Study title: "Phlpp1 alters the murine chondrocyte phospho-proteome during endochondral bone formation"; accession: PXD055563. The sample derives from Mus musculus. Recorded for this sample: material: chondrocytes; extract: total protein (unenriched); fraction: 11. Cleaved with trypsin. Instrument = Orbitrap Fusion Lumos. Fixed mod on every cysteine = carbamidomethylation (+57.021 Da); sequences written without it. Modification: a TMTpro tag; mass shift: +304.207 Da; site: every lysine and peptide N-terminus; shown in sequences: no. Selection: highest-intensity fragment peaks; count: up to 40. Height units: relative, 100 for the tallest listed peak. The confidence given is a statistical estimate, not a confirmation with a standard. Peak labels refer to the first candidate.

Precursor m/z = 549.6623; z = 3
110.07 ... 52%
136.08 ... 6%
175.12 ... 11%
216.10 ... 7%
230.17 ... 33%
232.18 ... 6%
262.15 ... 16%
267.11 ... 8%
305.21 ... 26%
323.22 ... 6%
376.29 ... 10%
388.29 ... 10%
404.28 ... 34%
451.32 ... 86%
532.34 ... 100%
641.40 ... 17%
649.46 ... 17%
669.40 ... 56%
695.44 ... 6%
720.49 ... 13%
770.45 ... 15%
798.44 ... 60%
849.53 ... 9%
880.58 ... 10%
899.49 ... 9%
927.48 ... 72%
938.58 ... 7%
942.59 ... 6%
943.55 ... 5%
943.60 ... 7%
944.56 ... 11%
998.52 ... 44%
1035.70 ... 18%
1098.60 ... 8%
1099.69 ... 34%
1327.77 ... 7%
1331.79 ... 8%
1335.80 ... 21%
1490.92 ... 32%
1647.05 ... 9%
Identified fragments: y1+ +K 451.32, y3+ +VV 649.46, y4+ +A 720.49, y5+ +E 849.53, b1+ +V 404.28, b2+ +Q 532.34, b3+ +H 669.40, b4+ +E 798.44, b5+ +E 927.48, b6+ +A 998.52, y7-NH3+ 1098.60, a1+ 376.29, a3+ 641.40, a4+ 770.45, a5+ 899.49, internal HE 267.11, Imm-H 110.07, intact tag 305.21
Best hit: VQHEEAVVK
Posterior probability: 0.99
PTMs: only the fixed ones
Monoisotopic mass: 1645.9649 Da
Matched intensity: 70%
Backbone bonds with an ion: 7 of 8
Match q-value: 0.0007
Source protein: Structural maintenance of chromosomes protein 4 (Smc4, Q8CG47)
Measured neutral mass: 1645.965 Da